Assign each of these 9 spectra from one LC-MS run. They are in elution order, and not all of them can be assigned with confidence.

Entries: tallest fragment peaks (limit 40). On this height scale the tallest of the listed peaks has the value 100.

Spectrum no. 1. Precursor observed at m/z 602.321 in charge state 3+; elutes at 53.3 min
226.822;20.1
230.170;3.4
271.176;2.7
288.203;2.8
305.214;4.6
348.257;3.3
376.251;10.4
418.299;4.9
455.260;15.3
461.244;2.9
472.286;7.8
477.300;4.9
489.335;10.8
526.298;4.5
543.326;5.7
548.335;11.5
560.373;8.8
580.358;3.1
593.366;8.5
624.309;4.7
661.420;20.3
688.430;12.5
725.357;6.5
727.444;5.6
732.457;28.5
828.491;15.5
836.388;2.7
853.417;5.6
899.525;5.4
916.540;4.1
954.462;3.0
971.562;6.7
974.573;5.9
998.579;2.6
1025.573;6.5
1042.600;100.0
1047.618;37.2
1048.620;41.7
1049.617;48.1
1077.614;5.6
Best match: (+304.21)-LAAQYTQTYNATR (90%)
Fragment ions: 305.21 (whole tag), 418.30 (b1), 461.24 (y4), 489.34 (b2), 560.37 (b3), 624.31 (y5), 688.43 (b4), 725.36 (y6), 836.39 (y7-NH3), 853.42 (y7), 954.46 (y8)

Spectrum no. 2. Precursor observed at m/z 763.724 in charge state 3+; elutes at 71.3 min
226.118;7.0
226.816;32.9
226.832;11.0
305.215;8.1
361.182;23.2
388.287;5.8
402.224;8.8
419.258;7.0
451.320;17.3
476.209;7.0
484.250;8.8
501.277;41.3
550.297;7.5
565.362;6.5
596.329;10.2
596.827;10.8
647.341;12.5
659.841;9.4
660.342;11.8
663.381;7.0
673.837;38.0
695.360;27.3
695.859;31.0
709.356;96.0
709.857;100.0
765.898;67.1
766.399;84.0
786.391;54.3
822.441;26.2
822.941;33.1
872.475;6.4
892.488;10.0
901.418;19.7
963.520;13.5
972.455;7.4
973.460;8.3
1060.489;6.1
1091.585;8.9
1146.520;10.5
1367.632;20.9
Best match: (+304.21)-NNNWTFNLANDDNK(+304.21) with an M+1 precursor (35%)
Fragment ions: 305.22 (whole tag), 419.26 (b1), 451.32 (y1), 565.36 (y2), 647.34 (b3)

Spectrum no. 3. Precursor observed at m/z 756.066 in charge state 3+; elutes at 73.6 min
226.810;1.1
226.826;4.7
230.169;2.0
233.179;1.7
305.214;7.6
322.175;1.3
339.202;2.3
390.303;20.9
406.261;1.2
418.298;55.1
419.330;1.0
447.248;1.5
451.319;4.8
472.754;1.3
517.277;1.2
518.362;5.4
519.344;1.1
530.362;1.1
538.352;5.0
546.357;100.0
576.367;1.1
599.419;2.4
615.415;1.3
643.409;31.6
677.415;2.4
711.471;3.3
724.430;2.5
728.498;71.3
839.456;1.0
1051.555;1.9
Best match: (+304.21)-TLGTN(+0.98)TSAFAGTDWSK(+304.21) (85%)
Fragment ions: 305.21 (whole tag), 406.26 (b1), 451.32 (y1), 519.34 (b2), 538.35 (y2), 576.37 (b3), 677.42 (b4), 724.43 (y3), 839.46 (y4), 1051.56 (b8)

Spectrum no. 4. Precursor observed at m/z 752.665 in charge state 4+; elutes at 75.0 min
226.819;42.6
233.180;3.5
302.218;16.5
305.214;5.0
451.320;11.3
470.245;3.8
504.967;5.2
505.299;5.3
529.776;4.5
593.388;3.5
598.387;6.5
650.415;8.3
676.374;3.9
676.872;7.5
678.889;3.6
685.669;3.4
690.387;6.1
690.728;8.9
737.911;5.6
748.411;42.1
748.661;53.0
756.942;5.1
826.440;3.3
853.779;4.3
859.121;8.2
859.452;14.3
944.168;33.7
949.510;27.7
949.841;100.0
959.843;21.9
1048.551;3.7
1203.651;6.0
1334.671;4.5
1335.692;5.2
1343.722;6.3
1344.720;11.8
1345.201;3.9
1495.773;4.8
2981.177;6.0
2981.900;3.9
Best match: (+304.21)-RYEGEIIQSDRPGENILLFK(+304.21) + a sodium ion in place of a proton (+21.982 Da) (site open) (40%)
Fragment ions: 305.21 (whole tag), 451.32 (y1), 470.25 (b5 2+), 504.97 (y10 3+), 505.30 (y10 3+ isotope), 598.39 (y2), 678.89 (y9 2+), 690.39 (y15 3+), 690.73 (y15 3+ isotope), 748.41 (precursor-NH3 4+), 748.66 (precursor-NH3 4+ isotope), 756.94 (y10 2+), 826.44 (b11 2+), 1495.77 (b10)

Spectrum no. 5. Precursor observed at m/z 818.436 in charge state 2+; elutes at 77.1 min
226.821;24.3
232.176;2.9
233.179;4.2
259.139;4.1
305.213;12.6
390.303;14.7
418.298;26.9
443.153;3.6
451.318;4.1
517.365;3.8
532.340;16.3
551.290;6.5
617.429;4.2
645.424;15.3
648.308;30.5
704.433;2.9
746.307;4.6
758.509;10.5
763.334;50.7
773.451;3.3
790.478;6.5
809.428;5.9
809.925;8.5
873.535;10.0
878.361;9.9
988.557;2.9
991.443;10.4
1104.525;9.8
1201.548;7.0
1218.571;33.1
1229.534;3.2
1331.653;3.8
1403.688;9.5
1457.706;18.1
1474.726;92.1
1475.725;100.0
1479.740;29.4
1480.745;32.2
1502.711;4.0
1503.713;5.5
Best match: (+304.21)-INLLDDN(-17.03)QFTR (70%)
Fragment ions: 259.14 (y2-NH3), 305.21 (whole tag), 390.30 (a1), 418.30 (b1), 532.34 (b2), 551.29 (y4), 617.43 (a3), 645.42 (b3), 648.31 (y5), 746.31 (y6-NH3), 758.51 (b4), 763.33 (y6), 809.43 (precursor-H2O 2+), 809.93 (precursor-NH3 2+), 873.54 (b5), 878.36 (y7), 988.56 (b6), 991.44 (y8), 1104.53 (y9), 1201.55 (y10-NH3), 1218.57 (y10)

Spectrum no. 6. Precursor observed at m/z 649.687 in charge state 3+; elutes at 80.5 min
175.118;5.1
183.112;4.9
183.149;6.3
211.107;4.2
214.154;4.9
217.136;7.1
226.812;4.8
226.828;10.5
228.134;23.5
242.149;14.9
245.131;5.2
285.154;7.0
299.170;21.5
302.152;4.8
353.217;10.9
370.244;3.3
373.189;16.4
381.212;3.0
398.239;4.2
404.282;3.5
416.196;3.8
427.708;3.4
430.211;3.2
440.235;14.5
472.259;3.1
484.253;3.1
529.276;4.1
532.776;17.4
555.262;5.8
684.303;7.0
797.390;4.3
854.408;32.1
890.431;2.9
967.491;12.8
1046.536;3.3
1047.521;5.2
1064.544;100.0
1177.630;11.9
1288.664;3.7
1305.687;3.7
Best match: LNAVMIQIPIGLEDQHR (99%)
Fragment ions: 175.12 (y1), 211.11 (b2-NH3), 214.15 (IQ-CO internal), 217.14 (MI-CO internal), 228.13 (b2), 242.15 (IQ internal), 245.13 (MI internal), 285.15 (NAV internal), 299.17 (b3), 302.15 (AVM internal), 370.24 (a4), 373.19 (MIQ internal), 381.21 (b4-NH3), 398.24 (b4), 416.20 (NAVM internal), 427.71 (y7 2+), 440.24 (y3), 472.26 (VMIQ internal), 484.25 (y8 2+), 529.28 (b5), 532.78 (y9 2+), 555.26 (y4), 684.30 (y5), 797.39 (y6), 854.41 (y7), 967.49 (y8), 1046.54 (y9-H2O), 1047.52 (y9-NH3), 1064.54 (y9), 1177.63 (y10), 1288.66 (y11-NH3), 1305.69 (y11)

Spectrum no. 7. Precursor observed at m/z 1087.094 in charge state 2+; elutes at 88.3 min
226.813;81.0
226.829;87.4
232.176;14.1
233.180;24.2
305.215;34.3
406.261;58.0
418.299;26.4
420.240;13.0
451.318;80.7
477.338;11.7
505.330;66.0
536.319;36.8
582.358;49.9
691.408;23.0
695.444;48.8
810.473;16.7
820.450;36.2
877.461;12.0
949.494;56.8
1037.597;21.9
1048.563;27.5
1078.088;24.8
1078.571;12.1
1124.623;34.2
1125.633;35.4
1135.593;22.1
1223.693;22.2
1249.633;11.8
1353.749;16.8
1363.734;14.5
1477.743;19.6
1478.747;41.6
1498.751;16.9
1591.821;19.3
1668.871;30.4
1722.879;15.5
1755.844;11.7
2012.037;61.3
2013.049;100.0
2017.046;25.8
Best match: (+304.21)-TVWEEVSGGLDIMK(+304.21) with an M+1 precursor (99%)
Fragment ions: 305.22 (whole tag), 406.26 (b1), 451.32 (y1), 477.34 (a2), 505.33 (b2), 582.36 (y2), 691.41 (b3), 695.44 (y3), 810.47 (y4), 820.45 (b4), 949.49 (b5), 1037.60 (y7), 1048.56 (b6), 1078.09 (precursor-NH3 2+), 1124.62 (y8), 1125.63 (y8 isotope), 1135.59 (b7), 1223.69 (y9), 1249.63 (b9), 1477.74 (b11), 1478.75 (b11 isotope)

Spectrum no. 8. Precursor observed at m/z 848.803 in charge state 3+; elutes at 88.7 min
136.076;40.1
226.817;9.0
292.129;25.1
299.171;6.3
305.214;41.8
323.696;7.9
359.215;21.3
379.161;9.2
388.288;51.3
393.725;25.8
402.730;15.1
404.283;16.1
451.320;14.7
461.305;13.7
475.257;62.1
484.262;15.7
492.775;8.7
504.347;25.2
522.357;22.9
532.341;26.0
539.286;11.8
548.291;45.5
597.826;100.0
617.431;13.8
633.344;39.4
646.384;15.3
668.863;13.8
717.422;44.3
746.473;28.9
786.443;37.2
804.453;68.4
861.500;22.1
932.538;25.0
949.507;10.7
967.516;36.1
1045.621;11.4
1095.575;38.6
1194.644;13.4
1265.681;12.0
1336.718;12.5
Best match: (+304.21)-VQNASYQVAAYLADE(-18.01)IAK(+304.21) (30%) / (+304.21)-VQNASYQVAAYLAD(-18.01)EIAK(+304.21) (15%)
Fragment ions, assuming the first: 136.08 (imm. Y), 292.13 (YQ internal), 299.17 (QVA internal), 305.21 (whole tag), 379.16 (SYQ internal), 404.28 (b1), 451.32 (y1), 504.35 (a2), 522.36 (y2), 532.34 (b2), 617.43 (y3-H2O), 646.38 (b3), 717.42 (b4), 746.47 (y4), 786.44 (b5-H2O), 804.45 (b5), 861.50 (y5), 932.54 (y6), 949.51 (b6-H2O), 967.52 (b6), 1045.62 (y7), 1095.58 (b7), 1194.64 (b8), 1265.68 (b9), 1336.72 (b10)

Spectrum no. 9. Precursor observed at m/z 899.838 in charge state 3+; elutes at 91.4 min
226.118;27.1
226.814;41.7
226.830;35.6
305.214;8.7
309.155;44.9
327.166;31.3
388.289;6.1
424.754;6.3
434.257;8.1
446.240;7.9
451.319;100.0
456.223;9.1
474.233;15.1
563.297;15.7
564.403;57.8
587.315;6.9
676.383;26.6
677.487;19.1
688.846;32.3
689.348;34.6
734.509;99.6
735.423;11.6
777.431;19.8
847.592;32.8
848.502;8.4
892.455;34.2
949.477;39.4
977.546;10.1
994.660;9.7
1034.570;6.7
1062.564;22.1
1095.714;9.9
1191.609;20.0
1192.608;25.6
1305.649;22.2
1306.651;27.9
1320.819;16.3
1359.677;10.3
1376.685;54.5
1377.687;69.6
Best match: (+304.21)-EEITDGLENAPQTFIGLLK(+304.21) with an M+1 precursor (99%)
Fragment ions: 226.12 (PQ internal), 305.21 (whole tag), 309.16 (PQT-H2O internal), 327.17 (PQT internal), 434.26 (b1), 451.32 (y1), 474.23 (PQTF internal), 563.30 (b2), 564.40 (y2), 587.32 (PQTFI internal), 676.38 (b3), 677.49 (y3), 734.51 (y4), 777.43 (b4), 847.59 (y5), 892.46 (b5), 949.48 (b6), 994.66 (y6), 1034.57 (a7), 1062.56 (b7), 1095.71 (y7), 1191.61 (b8), 1192.61 (b8 isotope), 1305.65 (b9), 1306.65 (b9 isotope), 1320.82 (y9), 1376.69 (b10), 1377.69 (b10 isotope)

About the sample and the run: The protein sample was treated with trypsin for digestion. Instrument of acquisition: Orbitrap Fusion Lumos.